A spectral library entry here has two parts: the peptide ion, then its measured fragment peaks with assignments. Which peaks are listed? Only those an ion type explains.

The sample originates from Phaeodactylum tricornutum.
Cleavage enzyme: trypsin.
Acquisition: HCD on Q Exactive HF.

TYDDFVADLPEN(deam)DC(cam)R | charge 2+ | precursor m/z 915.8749
120.081	33	imm. F
136.076	51	imm. Y
175.118	50	y1
211.145	5	internal LP
227.103	5	internal PE
237.122	71	a2
247.106	7	b2-18
263.102	8	internal DF
265.118	10	b2
279.095	5	internal YD
335.149	100	y2
378.126	10	internal DDF
380.143	6	b3
394.124	6	internal YDD
450.176	49	y3
477.163	7	b4-18
495.173	6	b4
565.201	33	y4
624.231	9	b5-18
791.301	46	y6
904.376	43	y7
1019.415	11	y8
1090.447	34	y9
1189.516	10	y10
Reliability: high